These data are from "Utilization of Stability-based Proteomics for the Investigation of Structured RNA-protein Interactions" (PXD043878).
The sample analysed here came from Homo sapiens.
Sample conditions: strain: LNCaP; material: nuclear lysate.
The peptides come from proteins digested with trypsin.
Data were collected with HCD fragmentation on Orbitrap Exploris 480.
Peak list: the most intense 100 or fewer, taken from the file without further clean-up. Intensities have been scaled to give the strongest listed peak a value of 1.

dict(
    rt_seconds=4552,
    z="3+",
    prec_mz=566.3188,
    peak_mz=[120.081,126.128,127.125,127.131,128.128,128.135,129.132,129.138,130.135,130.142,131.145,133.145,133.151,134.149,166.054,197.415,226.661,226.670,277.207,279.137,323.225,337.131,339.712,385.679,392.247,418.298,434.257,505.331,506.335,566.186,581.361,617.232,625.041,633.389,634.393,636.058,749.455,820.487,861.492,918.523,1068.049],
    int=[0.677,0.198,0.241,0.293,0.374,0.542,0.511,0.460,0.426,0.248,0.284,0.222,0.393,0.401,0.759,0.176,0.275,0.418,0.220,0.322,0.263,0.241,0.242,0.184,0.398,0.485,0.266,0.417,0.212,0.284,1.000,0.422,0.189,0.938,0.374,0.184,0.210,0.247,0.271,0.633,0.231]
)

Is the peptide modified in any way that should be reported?
Yes, modified as follows: a TMTpro tag on the N-terminus and oxidation on M13.

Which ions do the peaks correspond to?
| m/z | ion |
|---|---|
| 166.054 | y1 |
| 279.137 | y2 |
| 418.298 | b1 |
| 581.361 | b2 |
| 749.455 | b4 |
| 820.487 | b5 |
| 126.128 | reporter ion |
| 127.125 | reporter ion |
| 127.131 | reporter ion |
| 128.128 | reporter ion |
| 128.135 | reporter ion |
| 129.132 | reporter ion |
| 129.138 | reporter ion |
| 130.135 | reporter ion |
| 130.142 | reporter ion |
| 131.145 | reporter ion |
| 133.145 | reporter ion |
| 133.151 | reporter ion |
| 134.149 | reporter ion |

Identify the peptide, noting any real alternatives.
[+304.2071]-LYPAAVDTIVAIM[+15.9949]
ID confidence: very high

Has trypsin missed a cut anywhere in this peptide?
None were missed.

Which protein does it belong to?
Malignant T-cell-amplified sequence 1 (MCTS1, Q9ULC4), residues 123 to 135.

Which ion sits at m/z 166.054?
m/z 166.054 is labelled y1, which refers to the last residue (M), charge 1+.